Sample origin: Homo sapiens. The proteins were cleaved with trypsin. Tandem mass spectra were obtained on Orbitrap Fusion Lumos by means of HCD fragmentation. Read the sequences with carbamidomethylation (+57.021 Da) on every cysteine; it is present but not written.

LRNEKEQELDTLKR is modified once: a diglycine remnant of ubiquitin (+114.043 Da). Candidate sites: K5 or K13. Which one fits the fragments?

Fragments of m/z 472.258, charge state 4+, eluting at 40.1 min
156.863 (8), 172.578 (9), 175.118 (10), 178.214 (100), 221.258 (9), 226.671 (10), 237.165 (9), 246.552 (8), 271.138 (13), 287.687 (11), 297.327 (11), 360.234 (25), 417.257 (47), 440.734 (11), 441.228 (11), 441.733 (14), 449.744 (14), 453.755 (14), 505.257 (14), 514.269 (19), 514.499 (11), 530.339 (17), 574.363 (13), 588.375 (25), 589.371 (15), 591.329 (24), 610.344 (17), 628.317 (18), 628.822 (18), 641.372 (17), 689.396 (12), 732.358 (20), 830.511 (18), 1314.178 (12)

The assignment to K13 agrees with y2 at 417.257, b10^2 at 628.317 and b5 at 641.372, while the assignment to K5 does not. It sits on K13: LRNEKEQELDTLK[+114.0429]R.

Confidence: near certain
Peaks accounted for: 175.118 [y1] | 417.257 [y2] | 530.339 [y3] | 641.372 [b5] | 449.744 [b7^2] | 628.317 [b10^2] | 440.734 [b7-H2O^2] | 441.228 [b7-NH3^2] | 505.257 [b8-H2O^2] | 628.822 [b10^2 isotope]